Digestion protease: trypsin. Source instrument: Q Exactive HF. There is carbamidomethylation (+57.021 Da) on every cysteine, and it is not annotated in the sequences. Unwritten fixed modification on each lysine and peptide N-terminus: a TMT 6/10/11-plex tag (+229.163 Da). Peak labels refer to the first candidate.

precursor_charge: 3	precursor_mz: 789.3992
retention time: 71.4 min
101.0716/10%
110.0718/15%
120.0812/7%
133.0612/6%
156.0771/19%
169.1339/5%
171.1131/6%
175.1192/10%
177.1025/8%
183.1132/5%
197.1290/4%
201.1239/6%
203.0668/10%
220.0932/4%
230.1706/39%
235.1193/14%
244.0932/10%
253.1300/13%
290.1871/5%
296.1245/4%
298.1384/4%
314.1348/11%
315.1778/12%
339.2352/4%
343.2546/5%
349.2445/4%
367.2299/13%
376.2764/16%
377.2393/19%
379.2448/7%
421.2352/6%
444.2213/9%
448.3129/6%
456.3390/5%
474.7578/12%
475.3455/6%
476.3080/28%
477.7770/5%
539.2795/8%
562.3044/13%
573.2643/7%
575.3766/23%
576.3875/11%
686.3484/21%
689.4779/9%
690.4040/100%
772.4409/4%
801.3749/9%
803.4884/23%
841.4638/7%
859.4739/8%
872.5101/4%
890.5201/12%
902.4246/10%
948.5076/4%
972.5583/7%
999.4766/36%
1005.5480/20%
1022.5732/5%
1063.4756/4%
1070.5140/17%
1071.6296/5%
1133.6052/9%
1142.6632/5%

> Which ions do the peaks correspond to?
* 175.1192 = y1+
* 1063.4756 = y9+
* 377.2393 = b1+
* 476.3080 = b2+
* 575.3766 = b3+
* 690.4040 = b4+
* 803.4884 = b5+
* 890.5201 = b6+
* 1005.5480 = b7+
* 1133.6052 = b8+
* 315.1778 = y3-CH4SO+
* 444.2213 = y4-CH4SO+
* 573.2643 = y5-CH4SO+
* 686.3484 = y6-CH4SO+
* 801.3749 = y7-CH4SO+
* 902.4246 = y8-CH4SO+
* 999.4766 = y9-CH4SO+
* 1070.5140 = y10-CH4SO+
* 872.5101 = b6-H2O+
* 349.2445 = a1+
* 448.3129 = a2+
* 296.1245 = int(PTD-H2O)
* 314.1348 = int(PTD)
* 101.0716 = immonium Q
* 120.0812 = immonium F
* 230.1706 = cleaved tag

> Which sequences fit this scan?
FVVDLSDQVAPTDIEEGM[Oxidation]R [secure, 99%]

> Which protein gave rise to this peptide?
26S proteasome regulatory subunit 7 (Psmc2, P46471), residues 121 to 139.